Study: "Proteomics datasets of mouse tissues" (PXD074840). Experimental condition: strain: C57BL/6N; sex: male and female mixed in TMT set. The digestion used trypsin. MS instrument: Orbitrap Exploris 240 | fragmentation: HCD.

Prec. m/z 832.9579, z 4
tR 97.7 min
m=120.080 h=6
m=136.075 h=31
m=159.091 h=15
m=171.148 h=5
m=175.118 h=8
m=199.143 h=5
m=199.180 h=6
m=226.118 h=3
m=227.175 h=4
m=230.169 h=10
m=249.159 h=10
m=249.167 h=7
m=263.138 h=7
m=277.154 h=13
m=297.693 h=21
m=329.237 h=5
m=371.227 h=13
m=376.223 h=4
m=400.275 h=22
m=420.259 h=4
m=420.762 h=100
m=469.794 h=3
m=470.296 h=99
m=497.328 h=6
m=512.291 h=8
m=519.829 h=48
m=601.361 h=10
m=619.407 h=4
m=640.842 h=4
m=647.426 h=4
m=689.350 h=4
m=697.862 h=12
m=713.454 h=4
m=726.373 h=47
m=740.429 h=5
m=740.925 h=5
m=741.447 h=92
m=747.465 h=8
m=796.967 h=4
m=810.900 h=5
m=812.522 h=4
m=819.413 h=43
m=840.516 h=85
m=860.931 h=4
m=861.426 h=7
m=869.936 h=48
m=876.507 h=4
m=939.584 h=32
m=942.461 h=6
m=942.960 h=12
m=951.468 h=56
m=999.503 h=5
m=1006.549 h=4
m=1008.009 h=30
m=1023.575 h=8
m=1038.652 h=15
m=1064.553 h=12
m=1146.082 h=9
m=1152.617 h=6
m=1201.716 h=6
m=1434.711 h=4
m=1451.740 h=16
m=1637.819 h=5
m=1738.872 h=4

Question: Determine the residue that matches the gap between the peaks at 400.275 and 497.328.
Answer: The match is proline (P): gap 97.053, residue mass 97.053.

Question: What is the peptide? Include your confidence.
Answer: [TMT6plex]-VAPPFVVVYLIYTWGNQEFEQSK[TMT6plex]R
Confidence: firm, 99%

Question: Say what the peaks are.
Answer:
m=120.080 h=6 Imm-F
m=136.075 h=31 Imm-Y
m=159.091 h=15 Imm-W
m=171.148 h=5 internal-VV-CO
m=175.118 h=8 y1
m=199.143 h=5 internal-VV
m=199.180 h=6 internal-LI-CO
m=226.118 h=3 n/a
m=227.175 h=4 internal-LI
m=230.169 h=10 tag ion
m=249.159 h=10 internal-YL-CO
m=249.167 h=7 n/a
m=263.138 h=7 internal-VY
m=277.154 h=13 internal-YL
m=297.693 h=21 n/a
m=329.237 h=5 b1
m=371.227 h=13 n/a
m=376.223 h=4 internal-VYL
m=400.275 h=22 b2
m=420.259 h=4 n/a
m=420.762 h=100 n/a
m=469.794 h=3 n/a
m=470.296 h=99 n/a
m=497.328 h=6 b3
m=512.291 h=8 y6++
m=519.829 h=48 n/a
m=601.361 h=10 n/a
m=619.407 h=4 y3
m=640.842 h=4 y8++
m=647.426 h=4 n/a
m=689.350 h=4 y9-NH3++
m=697.862 h=12 y9++
m=713.454 h=4 a5
m=726.373 h=47 y10++
m=740.429 h=5 n/a
m=740.925 h=5 n/a
m=741.447 h=92 b5
m=747.465 h=8 y4
m=796.967 h=4 n/a
m=810.900 h=5 y11-NH3++
m=812.522 h=4 a6
m=819.413 h=43 y11++
m=840.516 h=85 b6
m=860.931 h=4 y12-H2O++
m=861.426 h=7 y12-NH3++
m=869.936 h=48 y12++
m=876.507 h=4 y5
m=939.584 h=32 b7
m=942.461 h=6 y13-H2O++
m=942.960 h=12 y13-NH3++
m=951.468 h=56 y13++
m=999.503 h=5 y14-NH3++
m=1006.549 h=4 y6-NH3
m=1008.009 h=30 y14++
m=1023.575 h=8 y6
m=1038.652 h=15 b8
m=1064.553 h=12 y15++
m=1146.082 h=9 y16++
m=1152.617 h=6 y7
m=1201.716 h=6 b9
m=1434.711 h=4 y10-NH3
m=1451.740 h=16 y10
m=1637.819 h=5 y11
m=1738.872 h=4 y12

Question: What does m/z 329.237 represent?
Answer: m/z 329.237: b1, the first residue (V), charge 1+.